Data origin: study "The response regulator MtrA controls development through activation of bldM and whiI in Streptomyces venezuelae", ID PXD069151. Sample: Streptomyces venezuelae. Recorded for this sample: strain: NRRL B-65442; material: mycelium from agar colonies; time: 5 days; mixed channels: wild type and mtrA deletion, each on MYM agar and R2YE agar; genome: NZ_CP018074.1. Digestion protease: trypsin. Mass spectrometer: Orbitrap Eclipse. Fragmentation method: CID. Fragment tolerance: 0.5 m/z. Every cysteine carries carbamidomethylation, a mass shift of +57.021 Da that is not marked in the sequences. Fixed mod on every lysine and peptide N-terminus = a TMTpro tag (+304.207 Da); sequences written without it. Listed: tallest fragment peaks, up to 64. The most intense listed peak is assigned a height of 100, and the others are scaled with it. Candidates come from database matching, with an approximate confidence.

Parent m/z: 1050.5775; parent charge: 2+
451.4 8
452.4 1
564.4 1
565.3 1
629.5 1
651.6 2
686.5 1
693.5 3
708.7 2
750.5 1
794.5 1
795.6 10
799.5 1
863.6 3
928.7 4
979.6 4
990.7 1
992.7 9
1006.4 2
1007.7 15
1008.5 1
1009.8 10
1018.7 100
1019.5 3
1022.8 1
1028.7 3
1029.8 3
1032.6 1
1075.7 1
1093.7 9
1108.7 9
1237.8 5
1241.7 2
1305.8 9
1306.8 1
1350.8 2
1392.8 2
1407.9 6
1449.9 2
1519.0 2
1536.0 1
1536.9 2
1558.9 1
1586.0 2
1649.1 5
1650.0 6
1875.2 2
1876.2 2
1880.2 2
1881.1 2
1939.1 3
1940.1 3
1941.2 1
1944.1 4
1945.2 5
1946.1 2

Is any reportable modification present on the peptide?
Yes, the peptide carries oxidation on M1.

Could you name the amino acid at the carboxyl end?
That is lysine (K).

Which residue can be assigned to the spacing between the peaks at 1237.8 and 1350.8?
It works out to 113.0, which fits leucine or isoleucine (L/I) (residue mass 113.1).

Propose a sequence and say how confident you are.
- M(ox)IQGLETPDSGSIK 0.99

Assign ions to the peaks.
1007.7	y7
795.6	y5
992.7	b6
1093.7	b7
1305.8	b9
1108.7	y8
451.4	y1
1650.0	b13
1407.9	y11
1237.8	y9
1649.1	y13
863.6	b5
693.5	b3
1449.9	b11
1350.8	y10
1536.9	b12
1392.8	b10
651.6	y3
1008.5	y7 M+1
750.5	b4
1075.7	b7-H2O
1306.8	b9 M+1